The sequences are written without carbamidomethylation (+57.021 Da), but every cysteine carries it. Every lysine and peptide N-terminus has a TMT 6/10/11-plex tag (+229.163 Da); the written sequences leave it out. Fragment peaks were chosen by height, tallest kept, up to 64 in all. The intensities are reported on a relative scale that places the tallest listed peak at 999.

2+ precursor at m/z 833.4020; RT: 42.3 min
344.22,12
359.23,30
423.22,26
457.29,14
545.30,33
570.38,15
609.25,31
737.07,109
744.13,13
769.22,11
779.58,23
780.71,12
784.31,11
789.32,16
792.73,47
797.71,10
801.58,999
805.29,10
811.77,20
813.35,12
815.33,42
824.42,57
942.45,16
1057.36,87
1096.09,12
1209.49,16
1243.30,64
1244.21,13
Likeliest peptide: NIINEEDADTM[+15.9949]R
ID confidence: 99%
Chemical formula: C64[13C]4H113N18[15N]O27S; Explained intensity: 15%; Bond coverage: 6 of 11; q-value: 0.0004; From protein: Remodeling and spacing factor 1 (RSF1, Q96T23); Observed mass: 1664.789 Da; Order not shown by the fragments: N4-E6, A8-D9, T10-R12
Labelled peaks:
mz,ion
1057.36,b7
824.42,p-H2O++
609.25,y5
423.22,y3
942.45,b6
570.38,b3
457.29,b2
344.22,b1

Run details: Biological source: Homo sapiens. The study tests whether modulating Wnt signalling (WNT3A, WNT4, WNT5A, WNT5B, WNT5A plus WNT5B, or the tankyrase inhibitor G007-LK) helps hiPSC-derived stage 7 insulin-producing cells mature toward adult human islets. Cells from three hiPSC lines at stages S6, S7 day 7, S7 day 14 and Wnt-modulated S7 cells, together with pooled adult human islets, were compared by TMT 11-plex global proteomics. Each LC-MS run is one basic-pH fraction of a multiplexed pool, so each run holds all conditions. The sample: run type: fraction series; material: hiPSC-derived pancreatic endocrine cells and adult pancreatic islets (mixed in TMT pool); extract: basic pH reversed-phase peptide fraction. Digestion: trypsin. For these measurements the instrument was Orbitrap Fusion and fragmentation was done by CID. Low-resolution MS/MS; allow 0.5 m/z on fragment masses.